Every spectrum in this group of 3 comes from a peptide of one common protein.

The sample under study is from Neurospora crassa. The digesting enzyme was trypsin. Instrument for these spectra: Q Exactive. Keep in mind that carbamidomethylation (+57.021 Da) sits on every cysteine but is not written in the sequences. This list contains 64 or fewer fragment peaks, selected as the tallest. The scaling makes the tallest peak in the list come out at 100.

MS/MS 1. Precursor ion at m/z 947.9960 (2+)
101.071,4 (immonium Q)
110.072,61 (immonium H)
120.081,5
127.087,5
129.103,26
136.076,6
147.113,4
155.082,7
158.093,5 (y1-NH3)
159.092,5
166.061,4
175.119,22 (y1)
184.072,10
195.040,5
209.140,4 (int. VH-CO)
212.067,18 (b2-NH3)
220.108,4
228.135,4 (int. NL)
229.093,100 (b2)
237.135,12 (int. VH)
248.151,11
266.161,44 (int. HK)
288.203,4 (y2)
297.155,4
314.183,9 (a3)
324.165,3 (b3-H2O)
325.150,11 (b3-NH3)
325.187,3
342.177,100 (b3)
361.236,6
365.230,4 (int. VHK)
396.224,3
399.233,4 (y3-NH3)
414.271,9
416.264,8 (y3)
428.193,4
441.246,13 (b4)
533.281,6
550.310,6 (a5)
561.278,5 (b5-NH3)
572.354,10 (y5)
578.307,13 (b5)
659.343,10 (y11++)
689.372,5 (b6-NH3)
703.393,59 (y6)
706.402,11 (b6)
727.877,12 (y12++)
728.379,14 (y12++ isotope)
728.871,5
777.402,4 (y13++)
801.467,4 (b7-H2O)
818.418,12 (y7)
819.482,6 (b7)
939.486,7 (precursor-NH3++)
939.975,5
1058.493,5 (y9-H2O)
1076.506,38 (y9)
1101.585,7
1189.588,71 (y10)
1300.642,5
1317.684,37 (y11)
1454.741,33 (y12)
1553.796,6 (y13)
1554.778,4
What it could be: {"NNLVHKLEEDMGVQIR": "very high"}

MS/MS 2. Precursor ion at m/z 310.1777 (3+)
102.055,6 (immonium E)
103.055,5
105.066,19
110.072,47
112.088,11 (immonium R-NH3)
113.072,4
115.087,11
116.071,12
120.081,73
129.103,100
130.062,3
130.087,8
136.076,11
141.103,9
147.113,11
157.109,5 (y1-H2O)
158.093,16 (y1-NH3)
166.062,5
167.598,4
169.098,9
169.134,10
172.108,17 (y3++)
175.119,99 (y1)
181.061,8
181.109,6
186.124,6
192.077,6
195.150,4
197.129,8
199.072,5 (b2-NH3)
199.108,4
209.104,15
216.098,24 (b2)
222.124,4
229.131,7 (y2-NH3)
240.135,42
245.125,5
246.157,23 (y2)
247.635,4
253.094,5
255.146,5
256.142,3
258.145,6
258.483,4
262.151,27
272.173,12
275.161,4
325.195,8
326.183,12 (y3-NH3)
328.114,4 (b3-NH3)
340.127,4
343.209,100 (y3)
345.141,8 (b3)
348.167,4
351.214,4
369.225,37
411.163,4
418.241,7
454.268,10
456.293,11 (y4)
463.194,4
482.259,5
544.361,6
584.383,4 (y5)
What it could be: {"SQEKIPAR": "very high"}

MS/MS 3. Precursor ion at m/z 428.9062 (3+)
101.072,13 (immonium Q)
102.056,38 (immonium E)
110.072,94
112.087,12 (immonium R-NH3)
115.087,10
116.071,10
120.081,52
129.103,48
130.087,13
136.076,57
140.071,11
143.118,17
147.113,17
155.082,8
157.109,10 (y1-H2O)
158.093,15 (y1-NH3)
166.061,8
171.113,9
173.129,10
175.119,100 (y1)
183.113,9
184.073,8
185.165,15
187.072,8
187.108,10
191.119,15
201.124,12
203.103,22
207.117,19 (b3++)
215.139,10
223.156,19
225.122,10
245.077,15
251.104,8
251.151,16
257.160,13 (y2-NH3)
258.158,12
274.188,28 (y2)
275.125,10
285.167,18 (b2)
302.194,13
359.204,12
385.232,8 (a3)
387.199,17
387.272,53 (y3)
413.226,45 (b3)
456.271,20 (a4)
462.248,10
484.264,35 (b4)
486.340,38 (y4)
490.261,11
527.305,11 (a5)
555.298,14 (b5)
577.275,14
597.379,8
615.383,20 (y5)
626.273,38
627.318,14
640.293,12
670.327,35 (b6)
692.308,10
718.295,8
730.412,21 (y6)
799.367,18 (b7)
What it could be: {"RQQAADEVIVR": "very high"}

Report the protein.
RNA binding effector protein Scp160 (NCU03897, V5IM50).

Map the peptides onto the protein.
NNLVHKLEEDMGVQIR (310-325), SQEKIPAR (657-664), RQQAADEVIVR (830-840).

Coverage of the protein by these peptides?
35/1283 residues (3%).